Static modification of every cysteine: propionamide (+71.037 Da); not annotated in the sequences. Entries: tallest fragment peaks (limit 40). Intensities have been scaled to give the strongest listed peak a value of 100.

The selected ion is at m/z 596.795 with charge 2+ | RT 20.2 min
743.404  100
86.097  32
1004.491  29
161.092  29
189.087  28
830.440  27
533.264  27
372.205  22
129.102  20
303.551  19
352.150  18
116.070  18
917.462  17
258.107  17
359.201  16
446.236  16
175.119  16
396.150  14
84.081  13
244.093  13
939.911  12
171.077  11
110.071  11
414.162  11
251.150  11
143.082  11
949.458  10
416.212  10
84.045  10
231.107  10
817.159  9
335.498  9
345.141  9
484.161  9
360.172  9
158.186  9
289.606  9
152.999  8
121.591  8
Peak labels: y1 +R = 175.119, y3 +PS = 359.201, y4 +S = 446.236, y5 +S = 533.264, y7 +PL = 743.404, y7²⁺ = 372.205, y8 +S = 830.440, y9 +S = 917.462, y10 +S = 1004.491, b2 +TS = 189.087, b2-H2O = 171.077, b3-H2O = 258.107, b4-H2O = 345.141, a2 = 161.092, imm L/I = 86.097
Top candidate: TSSSSPLSSPSR, 0.99
Monoisotopic mass: 1191.5731 Da
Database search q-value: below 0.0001

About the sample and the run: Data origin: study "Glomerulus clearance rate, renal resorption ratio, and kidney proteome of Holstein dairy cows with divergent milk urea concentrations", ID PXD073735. The sample was sourced from Bos taurus. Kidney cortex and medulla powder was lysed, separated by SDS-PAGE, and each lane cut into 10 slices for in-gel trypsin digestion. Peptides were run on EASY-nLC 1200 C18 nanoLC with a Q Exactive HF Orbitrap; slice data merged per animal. Sample details: strain: German Holstein; material: kidney cortex and medulla; medium: total mixed ration, 15% crude protein. The enzyme used for digestion was trypsin. MS instrument: Q Exactive HF.